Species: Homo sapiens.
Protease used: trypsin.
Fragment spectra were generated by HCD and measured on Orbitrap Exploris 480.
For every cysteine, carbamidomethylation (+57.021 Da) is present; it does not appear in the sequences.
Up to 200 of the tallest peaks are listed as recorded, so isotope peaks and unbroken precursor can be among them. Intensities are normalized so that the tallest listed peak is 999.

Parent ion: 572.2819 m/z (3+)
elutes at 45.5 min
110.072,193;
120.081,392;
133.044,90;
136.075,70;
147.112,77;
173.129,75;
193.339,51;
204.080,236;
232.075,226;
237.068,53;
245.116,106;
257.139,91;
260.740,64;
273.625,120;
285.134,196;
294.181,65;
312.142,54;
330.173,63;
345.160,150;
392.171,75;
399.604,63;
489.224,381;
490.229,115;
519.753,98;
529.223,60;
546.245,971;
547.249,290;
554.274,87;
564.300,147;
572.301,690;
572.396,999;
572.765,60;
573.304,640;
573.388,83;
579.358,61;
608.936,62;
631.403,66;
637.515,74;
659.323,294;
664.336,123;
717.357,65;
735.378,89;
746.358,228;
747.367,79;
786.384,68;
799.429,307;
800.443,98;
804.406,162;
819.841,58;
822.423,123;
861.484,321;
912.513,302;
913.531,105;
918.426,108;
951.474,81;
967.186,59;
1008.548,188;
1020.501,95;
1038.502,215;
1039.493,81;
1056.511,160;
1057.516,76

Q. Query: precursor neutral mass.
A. From (m/z − 1.00728) × 3 we get 1713.824 Da.

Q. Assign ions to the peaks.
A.
392.171 → y3
489.224 → y4
245.116 → y4++
546.245 → y5
273.625 → y5++
659.323 → y6
330.173 → y6++
746.358 → y7
664.336 → b7
735.378 → b8
822.423 → b9
1056.511 → b11
529.223 → y5-NH3
717.357 → b8-H2O
804.406 → b9-H2O
951.474 → b10-H2O
1038.502 → b11-H2O
519.753 → b11-H2O++
110.072 → imm H
120.081 → imm F
133.044 → imm C(cam)
490.229 → y4 isotope
547.249 → y5 isotope
747.367 → y7 isotope
1057.516 → b11 isotope

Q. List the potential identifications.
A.
1. EGLAHGVASFSLGPCGR (secure)

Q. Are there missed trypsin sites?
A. The peptide contains none.

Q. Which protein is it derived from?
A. Azurocidin (AZU1, P20160), residues 208 to 224.

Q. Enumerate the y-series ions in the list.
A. y3, y4, y5, y6 and y7.

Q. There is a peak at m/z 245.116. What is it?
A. Assignment for m/z 245.116: y4++, i.e. the last 4 residues (PCGR), charge 2+.